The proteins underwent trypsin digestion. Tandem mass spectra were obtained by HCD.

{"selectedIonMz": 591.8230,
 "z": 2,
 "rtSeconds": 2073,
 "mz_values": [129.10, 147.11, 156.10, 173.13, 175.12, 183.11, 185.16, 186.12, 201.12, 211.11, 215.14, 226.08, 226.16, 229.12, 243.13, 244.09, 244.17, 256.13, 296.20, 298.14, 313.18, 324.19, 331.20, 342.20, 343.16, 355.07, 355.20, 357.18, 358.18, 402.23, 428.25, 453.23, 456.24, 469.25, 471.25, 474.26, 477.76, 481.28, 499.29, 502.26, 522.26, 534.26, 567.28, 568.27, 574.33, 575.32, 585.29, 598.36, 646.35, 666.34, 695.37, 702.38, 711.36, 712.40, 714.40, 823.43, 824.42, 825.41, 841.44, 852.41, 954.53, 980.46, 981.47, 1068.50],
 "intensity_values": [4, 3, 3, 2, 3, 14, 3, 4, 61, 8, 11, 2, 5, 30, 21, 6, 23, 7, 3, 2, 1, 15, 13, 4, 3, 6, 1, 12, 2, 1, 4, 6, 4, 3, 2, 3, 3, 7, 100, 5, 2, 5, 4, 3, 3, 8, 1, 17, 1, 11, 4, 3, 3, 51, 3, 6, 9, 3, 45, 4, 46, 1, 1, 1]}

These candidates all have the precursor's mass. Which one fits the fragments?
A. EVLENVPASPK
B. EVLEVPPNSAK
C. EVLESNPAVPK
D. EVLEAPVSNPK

The answer is A, EVLENVPASPK. b and y ions that find a matching peak: 14 for A, 8 for B, 10 for C and 9 for D.

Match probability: 0.99
Fragment ions:
ion	m/z
y1	147.11
y2	244.17
y3	331.20
y4	402.23
y5	499.29
y6	598.36
y7	712.40
y8	841.44
y9	954.53
y9 2+	477.76
b2	229.12
b3	342.20
b4	471.25
b5	585.29
y1-H2O	129.10
y2-H2O	226.16
y3-H2O	313.18
y5-H2O	481.28
y7-NH3	695.37
y8-H2O	823.43
y9-NH3 2+	469.25
b2-H2O	211.11
b3-H2O	324.19
b4-H2O	453.23
b5-H2O	567.28
b5-NH3	568.27
b6-H2O	666.34
a2	201.12
int LE-CO	215.14
int EN-H2O	226.08
int LE	243.13
int EN	244.09
int PAS	256.13
int ENV	343.16
int VPAS	355.20
int LEN	357.18
int VLEN	456.24